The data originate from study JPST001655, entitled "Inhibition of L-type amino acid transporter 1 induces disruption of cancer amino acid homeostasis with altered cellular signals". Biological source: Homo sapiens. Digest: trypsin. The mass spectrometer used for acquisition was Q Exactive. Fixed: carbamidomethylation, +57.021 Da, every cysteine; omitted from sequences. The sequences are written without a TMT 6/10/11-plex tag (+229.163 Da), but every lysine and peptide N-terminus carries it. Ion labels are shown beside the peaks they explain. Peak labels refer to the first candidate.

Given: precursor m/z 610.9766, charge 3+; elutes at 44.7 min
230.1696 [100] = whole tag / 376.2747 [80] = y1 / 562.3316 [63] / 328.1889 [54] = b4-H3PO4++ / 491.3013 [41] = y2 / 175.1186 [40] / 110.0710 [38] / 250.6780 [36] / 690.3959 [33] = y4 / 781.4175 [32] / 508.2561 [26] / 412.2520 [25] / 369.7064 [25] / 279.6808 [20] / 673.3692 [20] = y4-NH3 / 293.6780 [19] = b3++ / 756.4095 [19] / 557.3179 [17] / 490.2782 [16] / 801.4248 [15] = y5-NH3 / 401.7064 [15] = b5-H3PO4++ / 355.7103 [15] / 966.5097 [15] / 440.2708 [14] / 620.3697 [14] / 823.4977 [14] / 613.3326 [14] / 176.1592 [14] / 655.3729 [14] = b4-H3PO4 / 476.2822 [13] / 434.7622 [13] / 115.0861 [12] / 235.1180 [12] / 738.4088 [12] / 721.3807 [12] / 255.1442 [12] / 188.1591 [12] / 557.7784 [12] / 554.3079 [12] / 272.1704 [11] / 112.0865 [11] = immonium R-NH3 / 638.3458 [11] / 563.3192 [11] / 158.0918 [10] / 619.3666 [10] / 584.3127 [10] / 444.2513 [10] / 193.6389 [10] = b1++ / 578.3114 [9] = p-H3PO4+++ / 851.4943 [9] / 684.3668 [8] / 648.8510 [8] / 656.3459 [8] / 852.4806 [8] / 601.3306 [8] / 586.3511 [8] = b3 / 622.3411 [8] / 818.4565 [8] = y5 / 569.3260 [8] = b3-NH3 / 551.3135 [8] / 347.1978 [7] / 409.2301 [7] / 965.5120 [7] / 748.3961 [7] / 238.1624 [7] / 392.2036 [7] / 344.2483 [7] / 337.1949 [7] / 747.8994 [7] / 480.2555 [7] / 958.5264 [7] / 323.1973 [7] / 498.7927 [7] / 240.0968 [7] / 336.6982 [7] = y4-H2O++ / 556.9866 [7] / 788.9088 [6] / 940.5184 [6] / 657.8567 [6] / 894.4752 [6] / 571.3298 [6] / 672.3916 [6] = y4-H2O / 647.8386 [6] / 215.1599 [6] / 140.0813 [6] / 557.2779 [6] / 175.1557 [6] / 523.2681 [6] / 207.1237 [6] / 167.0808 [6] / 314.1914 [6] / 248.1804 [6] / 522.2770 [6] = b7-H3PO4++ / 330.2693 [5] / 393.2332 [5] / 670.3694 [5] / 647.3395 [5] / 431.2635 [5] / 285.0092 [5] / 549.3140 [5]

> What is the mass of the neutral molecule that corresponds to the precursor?
Taking the proton mass 1.00728 off the m/z and then multiplying by 3 gives 1829.908 Da.

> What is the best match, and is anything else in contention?
RAES(ph)M(ox)LQQADK
How sure: confident